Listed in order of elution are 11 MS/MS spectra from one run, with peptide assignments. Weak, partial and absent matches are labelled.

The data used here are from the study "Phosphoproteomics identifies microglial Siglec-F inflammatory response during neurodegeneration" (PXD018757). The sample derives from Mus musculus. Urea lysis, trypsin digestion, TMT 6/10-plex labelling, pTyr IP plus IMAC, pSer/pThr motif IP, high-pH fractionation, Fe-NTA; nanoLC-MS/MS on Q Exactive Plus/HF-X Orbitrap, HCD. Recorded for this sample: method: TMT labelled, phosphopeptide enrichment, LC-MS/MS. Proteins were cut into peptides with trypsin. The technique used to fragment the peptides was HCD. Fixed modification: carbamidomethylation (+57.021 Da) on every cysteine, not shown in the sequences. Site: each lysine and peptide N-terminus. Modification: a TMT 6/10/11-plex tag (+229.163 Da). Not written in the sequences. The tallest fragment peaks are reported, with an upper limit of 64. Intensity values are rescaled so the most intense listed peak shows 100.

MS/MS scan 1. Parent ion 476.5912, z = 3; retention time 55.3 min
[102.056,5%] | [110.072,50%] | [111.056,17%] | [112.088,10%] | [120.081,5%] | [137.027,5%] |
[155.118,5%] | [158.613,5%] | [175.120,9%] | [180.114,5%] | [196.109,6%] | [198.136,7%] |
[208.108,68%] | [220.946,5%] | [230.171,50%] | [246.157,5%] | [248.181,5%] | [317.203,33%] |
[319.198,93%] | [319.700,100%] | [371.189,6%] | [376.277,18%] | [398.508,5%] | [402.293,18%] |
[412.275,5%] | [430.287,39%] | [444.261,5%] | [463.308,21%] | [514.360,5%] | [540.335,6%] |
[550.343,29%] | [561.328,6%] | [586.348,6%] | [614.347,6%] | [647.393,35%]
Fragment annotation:
376.277,y1
463.308,y2
550.343,y3
647.393,y4
317.203,b1
430.287,b2
412.275,b2-H2O
402.293,a2
230.171,cleaved tag
Interpretation: SLSS[+79.9663]PPSSK (90%); alternatively SLS[+79.9663]SPPSSK (10%)
The peaks do not settle the modification site.
Chemical formula: C53[13C]8H105N12[15N]2O22P | Share of listed intensity explained: 35% | Bonds covered: 6 of 8

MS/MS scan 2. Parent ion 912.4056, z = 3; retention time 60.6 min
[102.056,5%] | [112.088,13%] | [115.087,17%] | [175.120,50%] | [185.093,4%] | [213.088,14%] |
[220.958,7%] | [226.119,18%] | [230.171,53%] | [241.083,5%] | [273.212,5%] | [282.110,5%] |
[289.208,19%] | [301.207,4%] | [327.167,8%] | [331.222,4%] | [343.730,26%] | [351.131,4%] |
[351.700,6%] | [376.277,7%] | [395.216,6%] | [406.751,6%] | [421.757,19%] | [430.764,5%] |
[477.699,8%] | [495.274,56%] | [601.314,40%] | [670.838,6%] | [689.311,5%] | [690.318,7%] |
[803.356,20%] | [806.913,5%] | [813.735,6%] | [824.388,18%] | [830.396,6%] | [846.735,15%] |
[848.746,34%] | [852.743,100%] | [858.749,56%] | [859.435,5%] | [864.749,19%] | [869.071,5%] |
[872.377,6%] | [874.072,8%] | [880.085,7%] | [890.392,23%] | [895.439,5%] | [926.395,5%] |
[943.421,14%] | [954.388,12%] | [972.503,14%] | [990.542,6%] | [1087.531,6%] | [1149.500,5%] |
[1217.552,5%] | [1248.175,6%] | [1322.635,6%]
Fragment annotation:
175.120,y1
331.222,y2
351.700,y5++
395.216,y6++
495.274,y8++
601.314,y10++
954.388,b6
859.435,y7-NH3
689.311,b4-CH4SO
803.356,b5-CH4SO
890.392,b6-CH4SO
289.208,a1
926.395,a6
327.167,PQT internal
102.056,E immonium
112.088,R-NH3 immonium
230.171,cleaved tag
Interpretation: SM[+15.9949]CENSPQTSS[+79.9663]PDLSSEELRR (70%); alternatively SM[+15.9949]CENSPQTS[+79.9663]SPDLSSEELRR (10%); alternatively SM[+15.9949]CENSPQT[+79.9663]SSPDLSSEELRR (10%)
The peaks do not settle the modification site.
Protein: Ataxin-3 (Atxn3, Q9CVD2) | Residues: 263-283

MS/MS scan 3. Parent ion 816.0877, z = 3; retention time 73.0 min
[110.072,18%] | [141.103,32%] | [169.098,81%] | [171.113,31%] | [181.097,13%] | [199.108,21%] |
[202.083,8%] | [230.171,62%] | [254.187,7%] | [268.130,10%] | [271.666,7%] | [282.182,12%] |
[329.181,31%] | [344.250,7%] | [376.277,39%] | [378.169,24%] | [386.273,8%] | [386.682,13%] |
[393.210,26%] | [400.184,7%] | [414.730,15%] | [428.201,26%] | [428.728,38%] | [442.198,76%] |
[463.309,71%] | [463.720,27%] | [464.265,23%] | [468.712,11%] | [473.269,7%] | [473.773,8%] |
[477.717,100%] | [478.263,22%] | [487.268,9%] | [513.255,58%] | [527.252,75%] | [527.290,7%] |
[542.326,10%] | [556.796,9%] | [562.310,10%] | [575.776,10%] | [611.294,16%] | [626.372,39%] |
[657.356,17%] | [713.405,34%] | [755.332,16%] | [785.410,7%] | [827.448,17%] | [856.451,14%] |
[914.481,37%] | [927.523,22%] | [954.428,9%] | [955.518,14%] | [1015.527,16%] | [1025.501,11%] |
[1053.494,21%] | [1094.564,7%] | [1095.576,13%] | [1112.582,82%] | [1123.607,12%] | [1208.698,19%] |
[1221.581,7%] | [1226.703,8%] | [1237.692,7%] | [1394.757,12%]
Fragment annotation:
376.277,y1
463.309,y2
626.372,y3
713.405,y4
827.448,y5
914.481,y6
1015.527,y7
1112.582,y8
556.796,y8++
386.273,b1
755.332,b4
378.169,b4++
442.198,b5++
954.428,b6
477.717,b6++
1053.494,b7
527.252,b7++
575.776,b8++
1221.581,b9
611.294,b9++
1094.564,y8-H2O
542.326,b3-H3PO4
271.666,b3-H3PO4++
657.356,b4-H3PO4
329.181,b4-H3PO4++
785.410,b5-H3PO4
393.210,b5-H3PO4++
856.451,b6-H3PO4
428.728,b6-H3PO4++
468.712,b6-H2O++
955.518,b7-H3PO4
478.263,b7-H3PO4++
1123.607,b9-H3PO4
562.310,b9-H3PO4++
1025.501,a7
141.103,PA-CO internal
169.098,PA internal
171.113,AV internal
181.097,PT-H2O internal
199.108,PT internal
202.083,SN internal
282.182,PAI internal
400.184,PTSN internal
230.171,cleaved tag
Interpretation: RS[+79.9663]SDQAVPAIPTSNSYSK (60%); alternatively RSS[+79.9663]DQAVPAIPTSNSYSK (35%)
The peaks do not settle the modification site.
Protein: Serine/threonine-protein kinase MARK2 (Mark2, Q05512) | Residues: 407-424

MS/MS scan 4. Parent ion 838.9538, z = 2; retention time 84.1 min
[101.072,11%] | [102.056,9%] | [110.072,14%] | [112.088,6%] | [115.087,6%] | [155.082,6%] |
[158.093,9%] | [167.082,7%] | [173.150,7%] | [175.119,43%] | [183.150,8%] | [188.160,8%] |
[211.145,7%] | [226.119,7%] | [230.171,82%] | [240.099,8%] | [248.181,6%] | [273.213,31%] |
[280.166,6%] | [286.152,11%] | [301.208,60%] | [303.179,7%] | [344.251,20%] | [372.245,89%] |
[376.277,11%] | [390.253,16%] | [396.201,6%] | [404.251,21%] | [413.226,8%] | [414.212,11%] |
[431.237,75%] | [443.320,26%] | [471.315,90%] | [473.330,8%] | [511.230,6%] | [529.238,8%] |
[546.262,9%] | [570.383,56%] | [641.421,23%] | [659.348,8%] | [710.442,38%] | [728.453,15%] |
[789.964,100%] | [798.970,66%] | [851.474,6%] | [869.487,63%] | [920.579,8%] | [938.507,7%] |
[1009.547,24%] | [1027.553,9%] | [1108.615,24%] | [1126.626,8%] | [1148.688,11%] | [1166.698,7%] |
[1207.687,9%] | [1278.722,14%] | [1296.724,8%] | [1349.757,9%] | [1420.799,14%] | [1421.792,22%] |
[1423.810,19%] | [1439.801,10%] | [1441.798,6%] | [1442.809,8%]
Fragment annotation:
175.119,y1
303.179,y2
431.237,y3
546.262,y4
659.348,y5
869.487,y7
301.208,b1
372.245,b2
471.315,b3
570.383,b4
641.421,b5
158.093,y1-NH3
286.152,y2-NH3
413.226,y3-H2O
414.212,y3-NH3
529.238,y4-NH3
851.474,y7-H2O
938.507,y8-H3PO4
1009.547,y9-H3PO4
1108.615,y10-H3PO4
1207.687,y11-H3PO4
1278.722,y12-H3PO4
710.442,b6-H3PO4
920.579,b8-H3PO4
1148.688,b10-H3PO4
273.213,a1
344.251,a2
443.320,a3
789.964,precursor-H3PO4++
183.150,PL-CO internal
211.145,PL internal
101.072,Q immonium
112.088,R-NH3 immonium
230.171,cleaved tag
Interpretation: AAVVAS[+79.9663]PLLDQQR (99%)
Chemical formula: C67[13C]4H123N19[15N]O24P | Share of listed intensity explained: 74% | Bonds covered: 11 of 12 | Protein: Zinc finger CCCH domain-containing protein 13 (Zc3h13, E9Q784) | Residues: 237-249

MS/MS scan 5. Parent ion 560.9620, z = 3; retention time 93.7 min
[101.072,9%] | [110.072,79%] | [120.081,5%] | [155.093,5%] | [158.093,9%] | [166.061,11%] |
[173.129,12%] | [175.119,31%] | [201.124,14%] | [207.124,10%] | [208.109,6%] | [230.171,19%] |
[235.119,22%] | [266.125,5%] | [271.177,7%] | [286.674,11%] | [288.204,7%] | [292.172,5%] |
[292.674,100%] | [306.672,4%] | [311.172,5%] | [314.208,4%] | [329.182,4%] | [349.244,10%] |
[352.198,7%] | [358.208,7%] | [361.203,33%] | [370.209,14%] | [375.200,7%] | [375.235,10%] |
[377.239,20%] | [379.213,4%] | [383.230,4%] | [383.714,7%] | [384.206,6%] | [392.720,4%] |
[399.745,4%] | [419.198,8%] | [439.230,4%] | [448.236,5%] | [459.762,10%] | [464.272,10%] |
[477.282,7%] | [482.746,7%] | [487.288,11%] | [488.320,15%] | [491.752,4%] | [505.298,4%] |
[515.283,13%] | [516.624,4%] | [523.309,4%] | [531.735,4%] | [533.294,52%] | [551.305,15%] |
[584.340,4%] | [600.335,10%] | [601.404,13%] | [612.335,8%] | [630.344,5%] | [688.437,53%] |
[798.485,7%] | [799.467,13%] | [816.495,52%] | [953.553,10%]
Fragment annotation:
175.119,y1
288.204,y2
375.235,y3
488.320,y4
601.404,y5
688.437,y6
816.495,y7
953.553,y8
477.282,y8++
377.239,b1
464.272,b2
158.093,y1-NH3
271.177,y2-NH3
358.208,y3-NH3
798.485,y7-H2O
799.467,y7-NH3
399.745,y7-H2O++
533.294,b3-H3PO4
630.344,b4-H3PO4
384.206,b5-H3PO4++
448.236,b6-H3PO4++
491.752,b7-H3PO4++
531.735,b7-H2O++
349.244,a1
173.129,SL-CO internal
201.124,SL internal
207.124,PH-CO internal
235.119,PH internal
266.125,HQ internal
311.172,QSL-H2O internal
314.208,SLL internal
329.182,QSL internal
101.072,Q immonium
110.072,H immonium
120.081,F immonium
230.171,cleaved tag
Interpretation: FSS[+79.9663]PHQSLLSIR (98%)
Chemical formula: C69[13C]4H119N19[15N]O23P | Share of listed intensity explained: 63% | Bonds covered: 10 of 11 | Protein: Sodium channel protein type 2 subunit alpha (Scn2a, B1AWN6) | Residues: 552-563

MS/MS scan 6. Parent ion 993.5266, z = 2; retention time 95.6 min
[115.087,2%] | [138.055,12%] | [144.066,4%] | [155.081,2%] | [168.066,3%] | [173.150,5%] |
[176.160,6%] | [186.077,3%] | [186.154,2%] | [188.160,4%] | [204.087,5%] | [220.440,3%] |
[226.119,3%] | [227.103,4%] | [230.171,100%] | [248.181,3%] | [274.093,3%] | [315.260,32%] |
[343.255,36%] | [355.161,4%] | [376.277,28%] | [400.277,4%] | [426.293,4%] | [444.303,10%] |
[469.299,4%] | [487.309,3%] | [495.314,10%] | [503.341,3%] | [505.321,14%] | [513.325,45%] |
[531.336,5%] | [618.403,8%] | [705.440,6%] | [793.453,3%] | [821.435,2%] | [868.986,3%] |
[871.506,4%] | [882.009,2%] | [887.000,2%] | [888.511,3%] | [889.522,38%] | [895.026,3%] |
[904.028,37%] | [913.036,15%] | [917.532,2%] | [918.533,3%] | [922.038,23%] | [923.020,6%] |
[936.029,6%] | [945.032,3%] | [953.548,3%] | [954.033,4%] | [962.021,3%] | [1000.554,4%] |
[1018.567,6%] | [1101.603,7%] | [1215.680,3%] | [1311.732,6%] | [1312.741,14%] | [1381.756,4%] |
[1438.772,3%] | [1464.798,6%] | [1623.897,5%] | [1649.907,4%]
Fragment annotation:
376.277,y1
505.321,y2
618.403,y3
705.440,y4
889.522,y6
1018.567,y7
343.255,b1
444.303,b2
821.435,b5
487.309,y2-H2O
871.506,y6-H2O
1000.554,y7-H2O
1101.603,y8-CH4SO
1311.732,y10-CH4SO
426.293,b2-H2O
513.325,b3-H3PO4
315.260,a1
230.171,cleaved tag
Interpretation: ITS[+79.9663]PLM[+15.9949]EPSSIEK (99%)
Chemical formula: C78[13C]8H147N16[15N]2O30PS | Share of listed intensity explained: 58% | Bonds covered: 9 of 12 | Protein: Proteasome subunit alpha type-5 (Psma5, Q9Z2U1) | Residues: 54-66

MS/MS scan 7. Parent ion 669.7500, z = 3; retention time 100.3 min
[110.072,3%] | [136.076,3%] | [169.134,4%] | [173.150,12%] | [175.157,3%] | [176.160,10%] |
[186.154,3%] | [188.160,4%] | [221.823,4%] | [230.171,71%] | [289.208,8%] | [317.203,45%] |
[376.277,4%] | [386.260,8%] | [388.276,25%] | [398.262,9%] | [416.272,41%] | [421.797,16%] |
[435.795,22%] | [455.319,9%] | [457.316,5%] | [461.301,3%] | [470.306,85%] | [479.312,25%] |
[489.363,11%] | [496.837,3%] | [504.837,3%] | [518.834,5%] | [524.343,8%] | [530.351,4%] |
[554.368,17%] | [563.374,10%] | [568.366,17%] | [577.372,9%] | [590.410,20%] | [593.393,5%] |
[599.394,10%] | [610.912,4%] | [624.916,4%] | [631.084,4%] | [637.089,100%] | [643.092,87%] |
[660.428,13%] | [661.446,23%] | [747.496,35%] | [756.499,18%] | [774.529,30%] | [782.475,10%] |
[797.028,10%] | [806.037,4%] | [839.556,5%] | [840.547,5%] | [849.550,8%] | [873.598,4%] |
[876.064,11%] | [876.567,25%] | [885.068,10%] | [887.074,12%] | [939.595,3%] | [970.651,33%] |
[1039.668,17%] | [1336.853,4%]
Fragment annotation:
489.363,y2
590.410,y3
661.446,y4
774.529,y5
873.598,y6
970.651,y7
317.203,b1
416.272,b2
435.795,b4++
1039.668,y8-H3PO4
747.496,y10-H3PO4++
797.028,y11-H3PO4++
398.262,b2-H2O
470.306,b5-H3PO4++
518.834,b6-H3PO4++
568.366,b7-H3PO4++
660.428,b9-H3PO4++
289.208,a1
388.276,a2
637.089,precursor-H3PO4+++
455.319,PK internal
530.351,ATK internal
839.556,PVLATK internal
230.171,cleaved tag
Interpretation: SVPKS[+79.9663]PVLATKL (99%)
Chemical formula: C81[13C]12H163N17[15N]3O25P | Share of listed intensity explained: 63% | Bonds covered: 9 of 11 | Protein: Solute carrier family 26 member 6 (Slc26a6, Q8CIW6) | Residues: 747-758

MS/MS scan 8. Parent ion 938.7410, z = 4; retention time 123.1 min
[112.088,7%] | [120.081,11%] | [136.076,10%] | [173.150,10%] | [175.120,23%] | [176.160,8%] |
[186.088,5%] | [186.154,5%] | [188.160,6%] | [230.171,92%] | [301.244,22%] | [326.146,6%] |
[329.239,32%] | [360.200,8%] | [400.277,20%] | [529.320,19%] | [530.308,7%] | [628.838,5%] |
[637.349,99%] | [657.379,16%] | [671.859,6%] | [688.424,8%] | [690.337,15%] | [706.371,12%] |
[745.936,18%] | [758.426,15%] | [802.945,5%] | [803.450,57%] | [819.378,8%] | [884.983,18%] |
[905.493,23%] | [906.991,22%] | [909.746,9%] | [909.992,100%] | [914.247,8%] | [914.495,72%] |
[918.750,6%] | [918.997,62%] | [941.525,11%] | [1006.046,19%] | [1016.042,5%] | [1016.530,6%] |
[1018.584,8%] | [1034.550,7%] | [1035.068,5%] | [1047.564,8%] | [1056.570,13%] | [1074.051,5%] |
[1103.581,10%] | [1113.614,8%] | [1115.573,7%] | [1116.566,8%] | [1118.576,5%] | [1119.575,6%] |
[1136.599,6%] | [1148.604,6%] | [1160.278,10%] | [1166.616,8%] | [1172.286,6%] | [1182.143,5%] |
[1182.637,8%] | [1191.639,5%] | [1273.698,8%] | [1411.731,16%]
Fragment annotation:
175.120,y1
360.200,y3
530.308,y5
690.337,y6
819.378,y7
1273.698,y9
637.349,y9++
329.239,b1
400.277,b2
529.320,b3
657.379,b4
758.426,b5
905.493,b6
1018.584,b7
688.424,b8++
745.936,b9++
803.450,b10++
884.983,b11++
941.525,b12++
1006.046,b13++
1056.570,b14++
628.838,y9-NH3++
671.859,y10-H3PO4++
1047.564,b14-H2O++
301.244,a1
914.247,precursor-H3PO4++++
186.088,GQ internal
914.495,PKECGL internal
112.088,R-NH3 immonium
120.081,F immonium
136.076,Y immonium
230.171,cleaved tag
Interpretation: VAEQTFIKDDYLETLSS[+79.9663]PKECGLGQR (95%)
Chemical formula: C153[13C]12H267N37[15N]3O54PS | Share of listed intensity explained: 64% | Bonds covered: 20 of 25 | Protein: SH3-containing GRB2-like protein 3-interacting protein 1 (Sgip1, Q8VD37) | Residues: 382-407

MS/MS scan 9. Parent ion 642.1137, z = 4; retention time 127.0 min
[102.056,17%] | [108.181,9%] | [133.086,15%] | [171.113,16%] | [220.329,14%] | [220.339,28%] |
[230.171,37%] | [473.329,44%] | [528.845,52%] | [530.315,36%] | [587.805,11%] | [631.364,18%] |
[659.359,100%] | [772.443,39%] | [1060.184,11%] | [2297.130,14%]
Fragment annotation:
473.329,y2
528.845,y5++
530.315,b3
659.359,b4
772.443,b5
631.364,a4
171.113,LG internal
102.056,E immonium
230.171,cleaved tag
Interpretation: SVNEILGLAESS[+79.9663]PKEPK (70%); alternatively SVNEILGLAES[+79.9663]SPKEPK (20%)
The peaks do not settle the modification site.
Protein: Caspase activity and apoptosis inhibitor 1 (Caap1, Q8VDY9) | Residues: 296-312

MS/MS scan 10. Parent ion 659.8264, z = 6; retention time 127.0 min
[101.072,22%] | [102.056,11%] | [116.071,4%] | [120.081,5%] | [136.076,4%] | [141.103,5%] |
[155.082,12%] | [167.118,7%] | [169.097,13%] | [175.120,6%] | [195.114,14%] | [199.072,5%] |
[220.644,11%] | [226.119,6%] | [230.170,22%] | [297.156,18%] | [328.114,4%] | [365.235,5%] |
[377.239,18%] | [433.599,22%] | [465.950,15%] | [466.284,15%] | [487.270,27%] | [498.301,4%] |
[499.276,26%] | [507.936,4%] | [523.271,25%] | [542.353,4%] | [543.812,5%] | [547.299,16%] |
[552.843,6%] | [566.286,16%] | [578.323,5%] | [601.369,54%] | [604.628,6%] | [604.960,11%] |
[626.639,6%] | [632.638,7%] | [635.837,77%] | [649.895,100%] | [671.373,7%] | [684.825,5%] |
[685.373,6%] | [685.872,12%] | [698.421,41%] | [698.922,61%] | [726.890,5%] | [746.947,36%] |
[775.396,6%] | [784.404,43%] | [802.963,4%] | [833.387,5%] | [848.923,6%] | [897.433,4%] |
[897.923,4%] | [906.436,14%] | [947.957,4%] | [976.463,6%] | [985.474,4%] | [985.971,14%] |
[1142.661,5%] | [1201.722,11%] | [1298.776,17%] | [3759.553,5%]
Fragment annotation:
175.120,y1
547.299,y5
552.843,y8++
1201.722,y9
601.369,y9++
1298.776,y10
649.895,y10++
433.599,y10+++
698.421,y11++
465.950,y11+++
746.947,y12++
498.301,y12+++
377.239,b1
365.235,b4++
487.270,b6++
543.812,b7++
684.825,b9++
578.323,b8-H3PO4++
635.837,b9-H3PO4++
685.373,b10-H3PO4++
833.387,b12-H3PO4++
141.103,PA-CO internal
155.082,GP internal
167.118,PP-CO internal
169.097,PA internal
195.114,PP internal
226.119,QP internal
297.156,PAQ internal
542.353,PSK internal
101.072,Q immonium
102.056,E immonium
120.081,F immonium
230.170,cleaved tag
466.284,y11+++ 13C
698.922,y11++ 13C
Interpretation: FPVREDLS[+79.9663]DVT[+79.9663]DEDTGPAQPPPPSKLPGAFR (90%); alternatively FPVREDLS[+79.9663]DVTDEDT[+79.9663]GPAQPPPPSKLPGAFR (10%)
The peaks do not settle the modification site.
Chemical formula: C164[13C]8H269N41[15N]2O59P2 | Share of listed intensity explained: 72% | Bonds covered: 12 of 30 | Protein: Rab-like protein 6 (Rabl6, Q5U3K5) | Residues: 587-617

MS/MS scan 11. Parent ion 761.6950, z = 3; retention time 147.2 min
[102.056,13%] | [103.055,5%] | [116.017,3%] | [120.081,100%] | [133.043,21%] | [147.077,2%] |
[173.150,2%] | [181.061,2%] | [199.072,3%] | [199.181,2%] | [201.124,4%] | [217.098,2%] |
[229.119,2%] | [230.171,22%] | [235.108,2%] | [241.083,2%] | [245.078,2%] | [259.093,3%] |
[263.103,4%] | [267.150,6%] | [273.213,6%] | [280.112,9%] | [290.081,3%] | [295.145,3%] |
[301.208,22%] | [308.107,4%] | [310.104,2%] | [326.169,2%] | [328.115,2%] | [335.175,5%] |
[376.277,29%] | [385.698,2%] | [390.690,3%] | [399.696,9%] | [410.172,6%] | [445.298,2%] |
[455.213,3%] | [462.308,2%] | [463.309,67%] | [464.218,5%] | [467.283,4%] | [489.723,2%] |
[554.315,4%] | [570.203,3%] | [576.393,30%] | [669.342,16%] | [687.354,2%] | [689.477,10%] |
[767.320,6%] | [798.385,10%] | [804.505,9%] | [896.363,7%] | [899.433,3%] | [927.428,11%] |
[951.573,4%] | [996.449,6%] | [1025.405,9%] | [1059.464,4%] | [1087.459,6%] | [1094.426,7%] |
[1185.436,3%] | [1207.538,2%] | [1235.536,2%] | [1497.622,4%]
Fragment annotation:
376.277,y1
463.309,y2
576.393,y3
689.477,y4
804.505,y5
951.573,y6
301.208,b1
767.320,b5
896.363,b6
1025.405,b7
1185.436,b8
445.298,y2-H2O
467.283,b3-H3PO4
554.315,b4-H3PO4
669.342,b5-H3PO4
798.385,b6-H3PO4
927.428,b7-H3PO4
1087.459,b8-H3PO4
273.213,a1
201.124,LS internal
229.119,DL internal
235.108,FD-CO internal
241.083,EE-H2O internal
245.078,DE internal
259.093,EE internal
263.103,FD internal
267.150,FF-CO internal
280.112,CF-CO internal
290.081,EC internal
295.145,FF internal
308.107,CF internal
410.172,FFD internal
570.203,CFFD internal
102.056,E immonium
120.081,F immonium
133.043,C(cam) immonium
230.171,cleaved tag
Interpretation: APS[+79.9663]SDEECFFDLLSK (80%); alternatively APSS[+79.9663]DEECFFDLLSK (20%)
The peaks do not settle the modification site.
Protein: G-protein-signaling modulator 1 (Gpsm1, Q6IR34) | Residues: 488-502